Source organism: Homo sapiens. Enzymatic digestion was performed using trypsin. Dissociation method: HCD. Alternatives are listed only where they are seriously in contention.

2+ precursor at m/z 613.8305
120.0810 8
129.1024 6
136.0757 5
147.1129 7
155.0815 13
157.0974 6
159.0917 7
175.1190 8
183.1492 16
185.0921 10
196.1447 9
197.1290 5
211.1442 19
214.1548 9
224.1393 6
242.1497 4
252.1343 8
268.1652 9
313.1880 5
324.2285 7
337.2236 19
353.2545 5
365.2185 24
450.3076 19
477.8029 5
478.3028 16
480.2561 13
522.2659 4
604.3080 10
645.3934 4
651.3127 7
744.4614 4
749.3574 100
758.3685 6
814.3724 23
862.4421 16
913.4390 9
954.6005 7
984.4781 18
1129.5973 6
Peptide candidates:
#1 PGPLLPGDSAFR (0.99)
Modifications: none
Calculated mass: 1225.6455 Da
Error: +0.8 ppm
Share of listed intensity explained: 63%
Bonds covered: 7 of 11
Protein: DNA polymerase subunit gamma-2 (POLG2, Q9UHN1)
Residues: 135-146
Protein's organism: Homo sapiens
Residues the ladder does not order: P6-D8, S9-F11
Assignments:
ion	m/z
immonium F	120.0810
b2	155.0815
y1	175.1190
internal PL-CO	183.1492
internal PL	211.1442
a3	224.1393
b3	252.1343
internal GPL	268.1652
internal PLL	324.2285
a4	337.2236
b4	365.2185
a5	450.3076
b5	478.3028
y4	480.2561
y7	749.3574
y8	862.4421
y11	1129.5973